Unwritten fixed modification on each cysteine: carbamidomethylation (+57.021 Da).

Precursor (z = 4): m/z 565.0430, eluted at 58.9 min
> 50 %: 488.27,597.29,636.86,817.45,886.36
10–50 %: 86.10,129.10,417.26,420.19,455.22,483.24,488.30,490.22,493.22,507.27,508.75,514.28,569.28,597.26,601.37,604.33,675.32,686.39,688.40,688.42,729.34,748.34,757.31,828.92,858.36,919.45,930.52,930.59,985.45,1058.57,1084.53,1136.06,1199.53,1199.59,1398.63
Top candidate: RYYGGCEVVDKIESLAIER
Posterior probability: 99%
Close rivals: none close
Matched intensity: 46%; Bond coverage: 10 of 18; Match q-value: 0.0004; Source protein: Serine hydroxymethyltransferase (glyA, P56089); Measured neutral mass: 2256.143 Da; Stretches of unproven order: R1-Y3, G4-C6, V9-D10, A16-R19
Annotated peaks:
- imm. L/I, 86.10
- b3, 483.24
- y4, 488.27
- b8(2+), 493.22
- y5, 601.37
- y11(2+), 636.86
- y12(2+), 686.39
- y6, 688.40
- b6, 757.31
- y7, 817.45
- a7, 858.36
- b7, 886.36
- y8, 930.52
- b10, 1199.53

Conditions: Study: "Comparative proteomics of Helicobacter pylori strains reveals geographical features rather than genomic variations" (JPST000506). Recorded for this sample: organism: Helicobacter pylori. Cleaved with trypsin.